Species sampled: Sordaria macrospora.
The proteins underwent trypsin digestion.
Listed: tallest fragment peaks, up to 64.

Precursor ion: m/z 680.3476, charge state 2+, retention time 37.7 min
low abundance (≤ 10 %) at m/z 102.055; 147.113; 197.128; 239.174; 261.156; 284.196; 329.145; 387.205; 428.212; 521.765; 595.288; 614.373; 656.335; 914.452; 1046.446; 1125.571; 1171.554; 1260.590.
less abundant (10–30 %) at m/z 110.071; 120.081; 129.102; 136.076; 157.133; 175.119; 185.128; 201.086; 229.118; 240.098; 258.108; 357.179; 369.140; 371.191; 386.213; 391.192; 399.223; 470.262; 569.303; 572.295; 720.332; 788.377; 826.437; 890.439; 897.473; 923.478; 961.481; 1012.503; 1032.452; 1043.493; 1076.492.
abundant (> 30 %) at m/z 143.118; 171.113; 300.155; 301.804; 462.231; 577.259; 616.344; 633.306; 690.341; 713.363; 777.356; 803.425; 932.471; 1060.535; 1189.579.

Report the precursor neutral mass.
1358.681 Da = 2 × (m/z − 1.00728).

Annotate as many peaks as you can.
y1+	147.113
y2+	261.156
y5+	633.306
y6+	720.332
y7+	777.356
y8+	890.439
y9+	961.481
y10+	1076.492
y11+	1189.579
y11++	595.288
b2+	171.113
b3+	284.196
b4+	399.223
b5+	470.262
y1-H2O+	129.102
y5-CH4SO+	569.303
y6-CH4SO+	656.335
y8-CH4SO+	826.437
y9-CH4SO+	897.473
y10-CH4SO+	1012.503
y11-H2O+	1171.554
a2+	143.118
int LDA	300.155
int DALG	357.179

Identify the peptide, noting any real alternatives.
AVLDALGSPM[Oxidation]QNK
Conf.: high

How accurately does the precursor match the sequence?
Expected m/z 680.3505; deviation -4.2 ppm.